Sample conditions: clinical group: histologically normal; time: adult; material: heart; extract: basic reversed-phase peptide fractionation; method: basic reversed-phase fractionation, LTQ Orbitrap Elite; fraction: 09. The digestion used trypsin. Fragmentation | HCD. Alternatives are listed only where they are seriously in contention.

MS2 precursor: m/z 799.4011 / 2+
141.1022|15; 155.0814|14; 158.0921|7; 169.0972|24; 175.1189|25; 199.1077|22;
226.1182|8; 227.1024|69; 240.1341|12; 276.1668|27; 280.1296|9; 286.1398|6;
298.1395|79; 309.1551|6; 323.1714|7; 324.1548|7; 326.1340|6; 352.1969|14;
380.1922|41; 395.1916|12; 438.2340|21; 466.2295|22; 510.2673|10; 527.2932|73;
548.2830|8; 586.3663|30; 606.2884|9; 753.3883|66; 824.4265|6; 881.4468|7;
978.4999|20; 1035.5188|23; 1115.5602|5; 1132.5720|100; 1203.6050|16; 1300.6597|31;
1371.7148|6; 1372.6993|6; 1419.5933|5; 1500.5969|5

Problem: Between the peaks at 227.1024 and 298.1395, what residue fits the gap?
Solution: Observed difference: 71.0371. Matching residue: alanine (A). Residue mass: 71.0371.

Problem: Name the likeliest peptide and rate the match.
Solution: PEAPAPGPGAPEPPSAR
P(correct): 0.99
Next best: nothing close

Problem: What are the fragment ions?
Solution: {"y1": 175.1189, "y5": 527.2932, "y7": 753.3883, "y8": 824.4265, "y9": 881.4468, "y10": 978.4999, "y11": 1035.5188, "y12": 1132.5720, "y13": 1203.6050, "y14": 1300.6597, "b2": 227.1024, "b3": 298.1395, "b4": 395.1916, "b5": 466.2295, "y1-17": 158.0921, "y5-17": 510.2673, "b3-18": 280.1296, "a2": 199.1077, "a5": 438.2340, "int AP-28": 141.1022, "int PG": 155.0814, "int AP": 169.0972, "int APG": 226.1182, "int APA": 240.1341, "int PGPG": 309.1551, "int PAPG": 323.1714, "int PEP": 324.1548, "int PGPGA": 380.1922}